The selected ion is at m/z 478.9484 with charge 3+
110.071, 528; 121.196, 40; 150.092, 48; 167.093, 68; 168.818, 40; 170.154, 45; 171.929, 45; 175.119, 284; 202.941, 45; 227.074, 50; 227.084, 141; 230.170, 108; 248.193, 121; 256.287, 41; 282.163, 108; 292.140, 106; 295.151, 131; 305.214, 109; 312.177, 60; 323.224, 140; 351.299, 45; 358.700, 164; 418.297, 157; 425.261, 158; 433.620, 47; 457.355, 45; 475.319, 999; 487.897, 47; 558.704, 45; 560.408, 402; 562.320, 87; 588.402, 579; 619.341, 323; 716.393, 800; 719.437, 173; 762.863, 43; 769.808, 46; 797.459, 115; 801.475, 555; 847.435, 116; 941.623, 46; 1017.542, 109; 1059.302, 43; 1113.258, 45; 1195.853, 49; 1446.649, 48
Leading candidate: [+304.2071]-IGIMPGHIHR - confident
Mods: a TMTpro tag on the N-terminus; Formula: C58[13C]7H108N18[15N]2O14S; Theoretical neutral mass: 1433.8250 Da; Bond coverage: 9 of 9; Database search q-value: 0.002
Peak assignments: y1 175.119 | y2 312.177 | y3 425.261 | y4 562.320 | y5 619.341 | y6 716.393 | y6 2+ 358.700 | y7 847.435 | y9 1017.542 | b1 418.297 | b2 475.319 | b3 588.402 | b4 719.437 | y2-NH3 295.151 | a3 560.408 | internal PGH 292.140 | Imm-H 110.071 | whole tag 305.214

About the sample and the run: Protease for the digest: trypsin. Note that the instrument was Orbitrap Exploris 480. Fragments with a clear isotope pattern were recalculated as singly charged ions.